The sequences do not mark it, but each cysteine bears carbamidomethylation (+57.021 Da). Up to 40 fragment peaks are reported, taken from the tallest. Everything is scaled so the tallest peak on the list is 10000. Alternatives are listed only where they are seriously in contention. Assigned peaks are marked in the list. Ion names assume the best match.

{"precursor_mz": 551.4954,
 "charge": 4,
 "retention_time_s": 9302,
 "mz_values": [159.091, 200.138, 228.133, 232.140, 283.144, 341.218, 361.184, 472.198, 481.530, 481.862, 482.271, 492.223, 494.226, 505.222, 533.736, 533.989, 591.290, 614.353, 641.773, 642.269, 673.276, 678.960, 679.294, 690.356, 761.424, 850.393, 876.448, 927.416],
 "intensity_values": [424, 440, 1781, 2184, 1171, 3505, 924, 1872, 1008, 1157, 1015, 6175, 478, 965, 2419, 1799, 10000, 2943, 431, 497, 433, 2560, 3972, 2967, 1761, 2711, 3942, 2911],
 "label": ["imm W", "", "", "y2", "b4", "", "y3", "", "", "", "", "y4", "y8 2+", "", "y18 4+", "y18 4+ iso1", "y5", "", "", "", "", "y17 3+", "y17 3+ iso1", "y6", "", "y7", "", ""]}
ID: APGGEGFNHWYHCVVMEGR (0.99)
PTMs: only the fixed ones | Formula: C97H135N29O27S2 | Mass error: +0.1 ppm | Share of listed intensity explained: 61% | Bond coverage: 10 of 18 | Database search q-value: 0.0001 | Organism: Pseudomonas putida | Residues whose order the peaks leave open: E5-Y11, G18-R19

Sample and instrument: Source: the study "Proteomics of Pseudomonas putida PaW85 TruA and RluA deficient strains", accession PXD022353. Sample: Pseudomonas putida KT2440. Sample details: strain: PaW85 (KT2440 isogenic); material: whole cells; genotype: truA deletion; medium: M9 glucose + casamino acids; time: mid-log phase. Cleavage enzyme: trypsin. Instrument used: LTQ Orbitrap XL.